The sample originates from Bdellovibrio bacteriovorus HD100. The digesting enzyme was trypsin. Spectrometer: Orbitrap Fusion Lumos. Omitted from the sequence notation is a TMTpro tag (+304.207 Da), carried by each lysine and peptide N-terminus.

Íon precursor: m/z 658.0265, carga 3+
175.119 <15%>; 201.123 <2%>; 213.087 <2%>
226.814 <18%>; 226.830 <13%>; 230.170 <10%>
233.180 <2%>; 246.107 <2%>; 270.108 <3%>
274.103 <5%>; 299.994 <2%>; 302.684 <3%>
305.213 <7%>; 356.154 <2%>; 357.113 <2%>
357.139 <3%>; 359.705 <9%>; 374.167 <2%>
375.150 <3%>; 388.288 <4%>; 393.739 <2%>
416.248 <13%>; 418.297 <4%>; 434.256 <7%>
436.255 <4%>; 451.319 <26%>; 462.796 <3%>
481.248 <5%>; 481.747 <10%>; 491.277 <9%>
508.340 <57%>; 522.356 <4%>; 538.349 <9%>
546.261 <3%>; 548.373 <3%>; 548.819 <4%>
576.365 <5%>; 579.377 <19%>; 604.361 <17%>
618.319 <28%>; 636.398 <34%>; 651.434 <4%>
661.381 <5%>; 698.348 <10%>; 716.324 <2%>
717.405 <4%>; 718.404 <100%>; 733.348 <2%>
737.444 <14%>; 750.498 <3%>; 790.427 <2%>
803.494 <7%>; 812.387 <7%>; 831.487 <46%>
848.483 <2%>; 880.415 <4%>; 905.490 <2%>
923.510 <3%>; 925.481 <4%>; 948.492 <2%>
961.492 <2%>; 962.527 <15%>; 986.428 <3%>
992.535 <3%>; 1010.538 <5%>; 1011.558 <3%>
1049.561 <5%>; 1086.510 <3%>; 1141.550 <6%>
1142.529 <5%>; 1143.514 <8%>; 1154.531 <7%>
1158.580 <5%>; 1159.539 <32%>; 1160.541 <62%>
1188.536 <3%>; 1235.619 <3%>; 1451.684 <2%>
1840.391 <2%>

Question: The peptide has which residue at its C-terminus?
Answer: K = lysine.

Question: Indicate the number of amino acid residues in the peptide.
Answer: 14 amino acid residues.

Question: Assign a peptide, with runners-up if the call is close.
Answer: EGLNIMSGETGAGK (confidence 99%)

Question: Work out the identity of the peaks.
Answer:
  274.103 internal SGE
  305.213 cleaved tag
  375.150 internal SGET
  434.256 b1+
  451.319 y1+
  491.277 b2+
  508.340 y2+
  576.365 a3+
  579.377 y3+
  604.361 b3+
  636.398 y4+
  718.404 b4+
  737.444 y5+
  803.494 a5+
  831.487 b5+
  848.483 y6-H2O+
  905.490 y7-H2O+
  923.510 y7+
  962.527 b6+
  992.535 y8-H2O+
  1010.538 y8+
  1049.561 b7+
  1235.619 b9+
Probably mixed in: IENENGM[Oxidation]IVLSK, charge 3, m/z 657.71; its peaks: y2+ 538.349, y3+ 651.434, b3+ 661.381, y4+ 750.498, b4+ 790.427, b6+ 961.492